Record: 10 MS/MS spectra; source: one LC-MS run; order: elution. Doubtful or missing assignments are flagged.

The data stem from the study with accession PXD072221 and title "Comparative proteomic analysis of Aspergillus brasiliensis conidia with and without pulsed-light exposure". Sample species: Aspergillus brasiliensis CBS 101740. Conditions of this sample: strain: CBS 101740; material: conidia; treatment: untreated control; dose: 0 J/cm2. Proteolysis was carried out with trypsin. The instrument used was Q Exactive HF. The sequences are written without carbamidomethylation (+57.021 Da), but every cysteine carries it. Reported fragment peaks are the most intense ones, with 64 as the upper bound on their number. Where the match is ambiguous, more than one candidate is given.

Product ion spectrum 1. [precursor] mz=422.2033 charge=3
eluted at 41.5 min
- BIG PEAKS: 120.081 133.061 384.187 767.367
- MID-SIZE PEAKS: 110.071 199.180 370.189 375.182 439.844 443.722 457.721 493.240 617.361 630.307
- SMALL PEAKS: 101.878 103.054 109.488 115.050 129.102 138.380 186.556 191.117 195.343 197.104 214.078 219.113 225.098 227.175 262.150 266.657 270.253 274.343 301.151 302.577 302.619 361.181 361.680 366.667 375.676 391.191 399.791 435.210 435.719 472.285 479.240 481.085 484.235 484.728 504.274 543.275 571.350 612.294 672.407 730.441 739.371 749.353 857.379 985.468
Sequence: KGDEISHFAFGG
Estimated probability: 99%
Precursor mass error: -0.3 ppm | Bond coverage: 7 of 11 | Source protein: Phosphatidylserine decarboxylase (ASPBRDRAFT_49221, A0A1L9U396)
Annotated peaks: Imm-H at 110.071; y_2-H2O at 115.050; Imm-F at 120.081; y_2 at 133.061; int(FA-CO) at 191.117; int(SH-CO) at 197.104; int(FA) at 219.113; int(SH) at 225.098; b_3 at 301.151; b_7-H2O++ at 375.182; b_7-NH3++ at 375.676; b_7++ at 384.187; b_8++ at 457.721; b_9-H2O++ at 484.235; b_9-NH3++ at 484.728; b_9++ at 493.240; b_5 at 543.275; b_6-H2O at 612.294; b_6 at 630.307; a_7 at 739.371; b_7-H2O at 749.353; b_7 at 767.367; b_9 at 985.468

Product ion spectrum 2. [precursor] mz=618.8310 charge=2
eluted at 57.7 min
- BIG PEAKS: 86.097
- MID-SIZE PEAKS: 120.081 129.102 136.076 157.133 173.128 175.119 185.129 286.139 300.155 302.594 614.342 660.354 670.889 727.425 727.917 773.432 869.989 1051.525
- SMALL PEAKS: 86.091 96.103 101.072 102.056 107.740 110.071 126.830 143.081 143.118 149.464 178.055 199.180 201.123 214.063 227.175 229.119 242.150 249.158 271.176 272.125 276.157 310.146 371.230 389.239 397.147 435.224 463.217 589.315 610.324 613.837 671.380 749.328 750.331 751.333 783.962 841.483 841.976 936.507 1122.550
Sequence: IADYLAAELEK picked at isotope +1
Estimated probability: 99%
Bond coverage: 8 of 10 | Source protein: Glutamate decarboxylase (ASPBRDRAFT_46120, A0A1L9UAY6)
Annotated peaks: Imm-L/I at 86.097; Imm-E at 102.056; y_1-H2O at 129.102; Imm-Y at 136.076; int(AA) at 143.081; a_2 at 157.133; b_2 at 185.129; int(AAE) at 272.125; y_2 at 276.157; b_3 at 300.155; y_3-H2O at 371.230; y_3 at 389.239; a_4 at 435.224; b_4 at 463.217; y_5 at 589.315; y_6 at 660.354; y_7 at 773.432; y_8 at 936.507; y_9 at 1051.525; y_10 at 1122.550

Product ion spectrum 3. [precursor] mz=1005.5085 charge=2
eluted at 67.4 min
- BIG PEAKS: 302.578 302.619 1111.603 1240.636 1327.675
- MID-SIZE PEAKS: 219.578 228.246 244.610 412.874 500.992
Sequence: YNGFSLSEPSPTVAAAIER picked at isotope +1
Estimated probability: 55%
Annotated peaks: y_11 at 1111.603; y_12 at 1240.636; y_13 at 1327.675

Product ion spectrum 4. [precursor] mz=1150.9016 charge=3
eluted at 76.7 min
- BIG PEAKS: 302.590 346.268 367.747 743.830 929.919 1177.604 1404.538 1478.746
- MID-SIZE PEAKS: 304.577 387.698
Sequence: RGETHMAVSM(+15.99)LQEATAEILSTETSATQLSAAAK picked at isotope +1
Estimated probability: 30%
Alternative assignments: RGETHM(+15.99)AVSMLQEATAEILSTETSATQLSAAAK picked at isotope +1 [30%]
The doubt is over which residue is modified.
Annotated peaks (best match): b_13++ at 743.830; b_17++ at 929.919; y_12 at 1177.604; y_15 at 1478.746

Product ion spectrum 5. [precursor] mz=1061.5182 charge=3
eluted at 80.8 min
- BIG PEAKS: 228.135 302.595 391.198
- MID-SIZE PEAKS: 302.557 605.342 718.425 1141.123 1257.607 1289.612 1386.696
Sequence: LNYLVGDQ(+0.98)TYTISHFDQGM(+15.99)YVLGYLPR picked at isotope +2
Estimated probability: 30%
Alternative assignments: LNYLVGDQTYTISHFDQ(+0.98)GM(+15.99)YVLGYLPR picked at isotope +2 [25%]
Annotated peaks (best match): b_2 at 228.135; b_3 at 391.198; y_5 at 605.342; y_6 at 718.425; y_22-CH4SO++ at 1257.607; y_22++ at 1289.612

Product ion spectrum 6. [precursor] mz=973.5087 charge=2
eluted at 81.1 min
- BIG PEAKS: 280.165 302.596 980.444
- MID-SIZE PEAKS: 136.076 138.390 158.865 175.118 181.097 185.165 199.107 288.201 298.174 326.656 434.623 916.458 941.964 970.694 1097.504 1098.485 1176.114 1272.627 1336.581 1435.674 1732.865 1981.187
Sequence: IVPTVVDQLGDM(+15.99)FPELR picked at isotope +1
Estimated probability: 90%
Bond coverage: 6 of 16 | Source protein: Alanine--tRNA ligase (ALA1, A0A1L9UII1)
Annotated peaks: y_1 at 175.118; a_2 at 185.165; int(VPT-H2O) at 280.165; y_2 at 288.201; int(VPT) at 298.174; y_16++ at 916.458; y_8 at 980.444; y_12 at 1435.674; y_15 at 1732.865

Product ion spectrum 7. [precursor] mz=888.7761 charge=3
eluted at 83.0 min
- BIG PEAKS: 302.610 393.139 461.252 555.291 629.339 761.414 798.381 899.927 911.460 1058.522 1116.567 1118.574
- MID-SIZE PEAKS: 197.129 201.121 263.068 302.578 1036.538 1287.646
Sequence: KQGFPAITDTGIM(+15.99)DIFLGGEGFGFK picked at isotope +2
Estimated probability: 90%
Bond coverage: 7 of 24 | Source protein: Uncharacterized protein (ASPBRDRAFT_119451, A0A1L9USW0)
Annotated peaks: int(M(+15.99)D) at 263.068; b_4 at 461.252; y_5 at 555.291; b_6 at 629.339; y_8 at 798.381; y_9 at 911.460; y_10 at 1058.522; b_11 at 1116.567

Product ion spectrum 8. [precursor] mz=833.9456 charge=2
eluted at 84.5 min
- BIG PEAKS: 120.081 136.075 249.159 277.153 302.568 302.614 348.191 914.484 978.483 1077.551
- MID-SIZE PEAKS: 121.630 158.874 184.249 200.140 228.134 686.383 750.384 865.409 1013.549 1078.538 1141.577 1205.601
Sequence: YLALQVLDDVIM(+15.99)TR picked at isotope +1
Estimated probability: 99%
Bond coverage: 7 of 13 | Source protein: Importin N-terminal domain-containing protein (ASPBRDRAFT_41931, A0A1L9URC9)
Annotated peaks: Imm-Y at 136.075; int(QV-CO) at 200.140; int(QV) at 228.134; a_2 at 249.159; b_2 at 277.153; b_3 at 348.191; y_6-CH4SO at 686.383; y_6 at 750.384; y_7 at 865.409; y_8 at 978.483; b_9-H2O at 1013.549; y_9 at 1077.551; y_10 at 1205.601

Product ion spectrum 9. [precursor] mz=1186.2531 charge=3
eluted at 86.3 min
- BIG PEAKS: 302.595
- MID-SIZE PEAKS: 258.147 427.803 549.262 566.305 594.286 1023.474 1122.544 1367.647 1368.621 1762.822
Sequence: AFFDLLNGPSANFDAVLGHEGFLVGAEGGYDVQK picked at isotope +2
Estimated probability: 50%
Alternative assignments: AFFDLLN(+0.98)GPSANFDAVLGHEGFLVGAEGGYDVQK picked at isotope +1 [5%]
Either deamidation, or the instrument picked a heavier isotope.
Annotated peaks (best match): b_5 at 594.286; y_10 at 1023.474; y_27++ at 1367.647; y_17 at 1762.822

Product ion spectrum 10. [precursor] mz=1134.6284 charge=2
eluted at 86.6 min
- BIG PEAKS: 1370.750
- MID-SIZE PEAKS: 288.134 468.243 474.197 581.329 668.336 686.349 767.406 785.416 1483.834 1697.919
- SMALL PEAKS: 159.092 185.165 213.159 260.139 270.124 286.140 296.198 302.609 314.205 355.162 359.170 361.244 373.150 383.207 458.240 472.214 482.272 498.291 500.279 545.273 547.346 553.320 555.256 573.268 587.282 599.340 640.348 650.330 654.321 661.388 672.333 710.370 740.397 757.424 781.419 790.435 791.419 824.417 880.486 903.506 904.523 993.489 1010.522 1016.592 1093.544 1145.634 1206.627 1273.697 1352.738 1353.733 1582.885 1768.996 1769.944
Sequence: no reliable match